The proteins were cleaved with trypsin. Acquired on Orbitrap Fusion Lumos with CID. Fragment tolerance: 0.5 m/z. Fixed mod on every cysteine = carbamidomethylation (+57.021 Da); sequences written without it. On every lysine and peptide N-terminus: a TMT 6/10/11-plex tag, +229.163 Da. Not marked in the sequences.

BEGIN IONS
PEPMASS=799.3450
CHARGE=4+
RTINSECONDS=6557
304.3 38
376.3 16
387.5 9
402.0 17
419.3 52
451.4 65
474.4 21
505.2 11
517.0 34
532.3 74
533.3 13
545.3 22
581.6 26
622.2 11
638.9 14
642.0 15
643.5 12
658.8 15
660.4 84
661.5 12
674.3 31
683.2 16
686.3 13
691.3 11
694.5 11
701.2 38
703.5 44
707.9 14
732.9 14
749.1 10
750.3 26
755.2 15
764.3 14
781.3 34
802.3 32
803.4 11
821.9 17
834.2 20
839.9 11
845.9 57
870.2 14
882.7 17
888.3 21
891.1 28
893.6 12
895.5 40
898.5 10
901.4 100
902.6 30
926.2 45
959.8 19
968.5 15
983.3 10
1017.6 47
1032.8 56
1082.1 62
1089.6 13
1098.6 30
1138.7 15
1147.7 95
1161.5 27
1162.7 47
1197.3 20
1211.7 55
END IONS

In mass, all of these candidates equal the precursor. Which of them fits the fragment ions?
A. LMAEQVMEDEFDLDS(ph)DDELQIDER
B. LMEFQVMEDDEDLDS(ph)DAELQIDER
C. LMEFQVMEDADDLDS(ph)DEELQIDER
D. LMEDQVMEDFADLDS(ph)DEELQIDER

A, i.e. LMAEQVMEDEFDLDS(ph)DDELQIDER.

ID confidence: secure
Peak identities: y2+ 304.3 | y6++ 387.5 | y3+ 419.3 | b2+ 474.4 | y4+ 532.3 | y4+ isotope 533.3 | b3+ 545.3 | y5+ 660.4 | y5+ isotope 661.5 | b4+ 674.3 | y11++ 707.9 | y12++ 764.3 | b5+ 802.3 | b5+ isotope 803.4 | y13++ 821.9 | b13++ 891.1 | y14++ 895.5 | b6+ 901.4 | y15++ 959.8 | y16-H3PO4++ 968.5 | b15-H3PO4++ 983.3 | y8+ or y16++ 1017.6 | y17++ 1082.1 | b16++ 1089.6 | y18++ 1147.7 | b8+ 1161.5 | b18-H3PO4++ 1162.7 | y19++ 1197.3 | b18++ 1211.7